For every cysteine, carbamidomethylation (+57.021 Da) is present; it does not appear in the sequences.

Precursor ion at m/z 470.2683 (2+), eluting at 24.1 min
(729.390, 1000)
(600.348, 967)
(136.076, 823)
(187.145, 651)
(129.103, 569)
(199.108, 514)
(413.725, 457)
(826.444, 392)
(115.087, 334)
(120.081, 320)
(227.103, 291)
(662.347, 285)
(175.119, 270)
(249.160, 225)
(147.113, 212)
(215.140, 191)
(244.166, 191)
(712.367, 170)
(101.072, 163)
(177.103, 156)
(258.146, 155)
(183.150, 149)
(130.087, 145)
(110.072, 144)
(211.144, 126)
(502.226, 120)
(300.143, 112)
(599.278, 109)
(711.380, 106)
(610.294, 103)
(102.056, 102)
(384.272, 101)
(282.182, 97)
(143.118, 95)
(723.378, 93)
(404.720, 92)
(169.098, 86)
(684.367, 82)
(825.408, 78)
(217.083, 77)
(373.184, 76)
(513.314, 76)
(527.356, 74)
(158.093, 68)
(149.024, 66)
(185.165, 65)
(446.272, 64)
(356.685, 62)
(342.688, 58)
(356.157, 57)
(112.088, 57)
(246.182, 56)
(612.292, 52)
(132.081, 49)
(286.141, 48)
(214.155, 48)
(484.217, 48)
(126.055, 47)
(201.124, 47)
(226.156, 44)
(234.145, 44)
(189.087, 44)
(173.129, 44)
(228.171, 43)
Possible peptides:
- LPEN[-17.0265]RISK (70%)
Neutral mass: 938.522 Da
Fragment matches: 147.11: y1 +K, 234.15: y2 +S, 600.35: y5 +N[-17.0265]RI, 729.39: y6 +E, 826.44: y7 +P, 413.73: y7++, 211.14: b2 +LP, 129.10: y1-H2O, 130.09: y1-NH3, 711.38: y6-H2O, 712.37: y6-NH3, 356.69: y6-NH3++, 404.72: y7-H2O++, 183.15: a2, 102.06: immonium E, 112.09: immonium R-NH3

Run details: The sample material stems from Equus caballus. Recorded for this sample: material: synovial fluid; extract: native (no depletion). Digestion: trypsin. Note that the instrument was Q Exactive.